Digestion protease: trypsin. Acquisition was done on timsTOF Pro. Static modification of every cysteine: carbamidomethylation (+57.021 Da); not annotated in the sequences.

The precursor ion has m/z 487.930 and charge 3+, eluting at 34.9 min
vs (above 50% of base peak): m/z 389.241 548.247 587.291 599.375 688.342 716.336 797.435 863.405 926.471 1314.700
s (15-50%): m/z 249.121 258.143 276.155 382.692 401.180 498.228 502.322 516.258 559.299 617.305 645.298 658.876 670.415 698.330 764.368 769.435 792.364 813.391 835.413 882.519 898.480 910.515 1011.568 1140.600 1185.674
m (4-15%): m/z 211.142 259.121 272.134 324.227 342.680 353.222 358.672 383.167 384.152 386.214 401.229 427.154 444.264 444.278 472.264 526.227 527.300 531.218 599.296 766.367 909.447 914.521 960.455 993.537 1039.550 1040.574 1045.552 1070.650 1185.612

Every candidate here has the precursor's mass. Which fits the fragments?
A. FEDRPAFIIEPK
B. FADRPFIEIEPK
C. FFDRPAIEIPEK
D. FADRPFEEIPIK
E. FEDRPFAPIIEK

Selected: E, FEDRPFAPIIEK.

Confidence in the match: 0.99
Labelled peaks: 276.155 (y2) | 389.241 (y3) | 502.322 (y4) | 599.375 (y5) | 670.415 (y6) | 914.521 (y8) | 1070.650 (y9) | 1185.674 (y10) | 1314.700 (y11) | 548.247 (b4) | 645.298 (b5) | 792.364 (b6) | 863.405 (b7) | 960.455 (b8) | 258.143 (y2-H2O) | 527.300 (y9-NH3^2) | 531.218 (b4-NH3) | 249.121 (a2) | 617.305 (a5) | 764.368 (a6) | 835.413 (a7) | 211.142 (internal PI) | 272.134 (internal DR) | 324.227 (internal PII) | 383.167 (internal EDR-H2O) | 401.180 (internal EDR) | 401.229 (internal RPF) | 472.264 (internal RPFA) | 498.228 (internal EDRP) | 516.258 (internal DRPF)